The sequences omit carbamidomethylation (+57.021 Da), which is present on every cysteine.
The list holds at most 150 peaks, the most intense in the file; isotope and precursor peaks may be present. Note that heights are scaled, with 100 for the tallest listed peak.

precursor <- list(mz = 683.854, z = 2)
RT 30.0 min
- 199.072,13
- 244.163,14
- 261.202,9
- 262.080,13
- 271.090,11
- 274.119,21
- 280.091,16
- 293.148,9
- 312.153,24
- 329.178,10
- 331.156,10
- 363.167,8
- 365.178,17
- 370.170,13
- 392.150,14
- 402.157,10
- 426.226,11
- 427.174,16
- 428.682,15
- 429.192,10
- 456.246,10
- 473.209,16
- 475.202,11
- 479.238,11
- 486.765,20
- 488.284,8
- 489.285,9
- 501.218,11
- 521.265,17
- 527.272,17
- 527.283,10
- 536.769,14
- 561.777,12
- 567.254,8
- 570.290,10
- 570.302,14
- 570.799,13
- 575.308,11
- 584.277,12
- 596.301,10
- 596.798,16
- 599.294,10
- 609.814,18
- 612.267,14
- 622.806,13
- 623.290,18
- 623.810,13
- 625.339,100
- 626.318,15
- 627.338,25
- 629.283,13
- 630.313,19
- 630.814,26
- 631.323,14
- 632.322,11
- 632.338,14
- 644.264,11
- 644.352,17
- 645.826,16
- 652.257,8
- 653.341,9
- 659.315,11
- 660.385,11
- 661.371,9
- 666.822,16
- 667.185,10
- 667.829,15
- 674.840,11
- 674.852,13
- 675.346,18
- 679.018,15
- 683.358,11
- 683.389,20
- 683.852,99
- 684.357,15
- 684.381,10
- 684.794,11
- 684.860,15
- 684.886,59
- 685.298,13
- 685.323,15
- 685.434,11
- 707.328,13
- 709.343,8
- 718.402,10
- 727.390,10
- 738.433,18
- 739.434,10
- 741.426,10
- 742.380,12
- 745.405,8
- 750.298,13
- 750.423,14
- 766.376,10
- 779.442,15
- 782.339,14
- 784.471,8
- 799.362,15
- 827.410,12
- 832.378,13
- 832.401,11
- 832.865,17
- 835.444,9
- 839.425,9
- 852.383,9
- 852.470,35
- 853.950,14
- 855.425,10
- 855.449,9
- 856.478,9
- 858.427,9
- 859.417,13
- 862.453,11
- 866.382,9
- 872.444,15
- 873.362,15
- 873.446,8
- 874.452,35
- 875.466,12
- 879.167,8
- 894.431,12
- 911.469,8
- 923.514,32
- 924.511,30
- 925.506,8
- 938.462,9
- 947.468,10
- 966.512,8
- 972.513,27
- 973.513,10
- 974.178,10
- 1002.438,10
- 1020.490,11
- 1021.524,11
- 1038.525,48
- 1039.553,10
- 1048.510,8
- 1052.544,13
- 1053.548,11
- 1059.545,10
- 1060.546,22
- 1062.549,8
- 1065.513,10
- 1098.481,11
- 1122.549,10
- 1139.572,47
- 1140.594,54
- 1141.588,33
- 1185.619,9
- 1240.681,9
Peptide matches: {"NLTDANIHELAR": "99%"}
Monoisotopic mass: 1365.7001 Da
Share of listed intensity explained: 28%
Cleavages seen: 8 of 11
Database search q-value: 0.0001
Observed mass: 1365.693 Da
Specificity: one end was not made by the enzyme
Residues whose order the peaks leave open: N1-L2, E9-A11
Interpreted peaks:
m/z 312.153: b3-17
m/z 329.178: b3
m/z 402.157: internal TDAN
m/z 427.174: b4-17
m/z 488.284: y4
m/z 561.777: y10-17^2
m/z 570.290: y10^2
m/z 596.798: b11^2
m/z 612.267: b6-17
m/z 625.339: y5
m/z 629.283: b6
m/z 674.852: precursor-18^2
m/z 675.346: precursor-17^2
m/z 683.852: precursor^2
m/z 684.357: precursor^2+i
m/z 684.860: precursor^2+2i
m/z 738.433: y6
m/z 739.434: y6+i
m/z 742.380: b7
m/z 835.444: y7-17
m/z 852.470: y7
m/z 923.514: y8
m/z 924.511: y8+i
m/z 1021.524: y9-17
m/z 1038.525: y9
m/z 1122.549: y10-17
m/z 1139.572: y10

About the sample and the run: Source species: Homo sapiens. Conditions of this sample: material: esophagogastric junction tissue. Digested with trypsin. The mass spectrometer was autoflex.